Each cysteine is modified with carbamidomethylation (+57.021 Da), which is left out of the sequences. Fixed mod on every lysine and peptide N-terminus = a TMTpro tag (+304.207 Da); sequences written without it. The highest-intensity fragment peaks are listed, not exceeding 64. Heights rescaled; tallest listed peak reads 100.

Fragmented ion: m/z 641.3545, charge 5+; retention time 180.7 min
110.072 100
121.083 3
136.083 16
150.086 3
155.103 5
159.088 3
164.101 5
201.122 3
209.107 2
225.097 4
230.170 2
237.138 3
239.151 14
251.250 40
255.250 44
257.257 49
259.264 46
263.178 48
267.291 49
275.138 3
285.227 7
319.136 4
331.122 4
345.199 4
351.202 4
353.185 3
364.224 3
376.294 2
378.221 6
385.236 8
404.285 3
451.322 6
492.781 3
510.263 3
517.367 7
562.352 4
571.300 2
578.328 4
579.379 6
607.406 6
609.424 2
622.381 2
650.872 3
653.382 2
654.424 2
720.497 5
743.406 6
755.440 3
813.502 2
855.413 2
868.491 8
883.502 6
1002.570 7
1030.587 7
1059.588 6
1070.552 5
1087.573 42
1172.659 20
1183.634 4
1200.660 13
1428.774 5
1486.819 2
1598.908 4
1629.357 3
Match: no peptide assigned
Observed mass: 3201.736 Da

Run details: Derived from Cricetulus griseus. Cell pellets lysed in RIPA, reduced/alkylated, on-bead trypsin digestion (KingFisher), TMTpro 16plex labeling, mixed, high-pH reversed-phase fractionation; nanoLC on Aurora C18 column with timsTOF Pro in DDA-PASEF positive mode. Experimental condition: run type: fraction series; strain: CHO-K1 GS; material: cells; extract: tryptic peptides, high pH reversed-phase fraction; fraction: fraction 4. Digestion protease: trypsin. Instrument = timsTOF Pro.